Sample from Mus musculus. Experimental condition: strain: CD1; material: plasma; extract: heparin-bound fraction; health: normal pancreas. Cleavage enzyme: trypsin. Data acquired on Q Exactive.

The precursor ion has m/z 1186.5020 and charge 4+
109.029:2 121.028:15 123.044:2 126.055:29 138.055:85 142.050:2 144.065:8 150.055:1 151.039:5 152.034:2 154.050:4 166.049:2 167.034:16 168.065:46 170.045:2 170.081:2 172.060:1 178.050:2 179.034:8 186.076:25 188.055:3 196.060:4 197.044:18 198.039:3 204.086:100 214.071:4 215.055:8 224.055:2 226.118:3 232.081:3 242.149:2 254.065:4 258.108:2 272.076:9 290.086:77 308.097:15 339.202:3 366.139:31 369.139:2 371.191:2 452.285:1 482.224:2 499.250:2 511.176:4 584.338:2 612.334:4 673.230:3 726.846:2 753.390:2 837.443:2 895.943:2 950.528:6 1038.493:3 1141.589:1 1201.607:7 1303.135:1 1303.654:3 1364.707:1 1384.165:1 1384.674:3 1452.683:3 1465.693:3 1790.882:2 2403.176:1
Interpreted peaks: 242.149 b2 +LQ; 371.191 b3 +E; 499.250 b5 +GA; 612.334 b6 +L; 837.443 b8 +PQ; 950.528 b9 +L; 1364.707 b13; 482.224 b5-NH3; 584.338 a6; 138.055 HexNAc fragment oxonium; 144.065 HexNAc fragment oxonium; 168.065 HexNAc-2H2O oxonium; 186.076 HexNAc-H2O oxonium; 204.086 HexNAc oxonium; 290.086 NeuGc-H2O oxonium; 308.097 NeuGc oxonium; 366.139 HexHexNAc oxonium; 1201.607 Y1 2+; 1303.135 Y2 2+; 1384.165 Y3 2+; 226.118 int(PQ); 258.108 int(QE); 339.202 int(LPQ); 452.285 int(LPQL); 1384.674 Y3 2+ M+1
Best match: LQEGALPQLPPGYPPHSGAN(+2543.85)R, probability 0.90
Modified residues: an N-glycan of composition HexNAc4Hex5NeuGc3 on N20; Formula: C193H304N36O101; Error: +0.6 ppm; Bond coverage: 7 of 20; Protein match: Histidine-rich glycoprotein (Hrg, Q9ESB3); Taxon: Mus musculus; Neutral mass: 4741.979 Da; Order not fixed by the main ion series: L1-Q2, G4-A5, P7-Q8, P10-Y13, P14-R21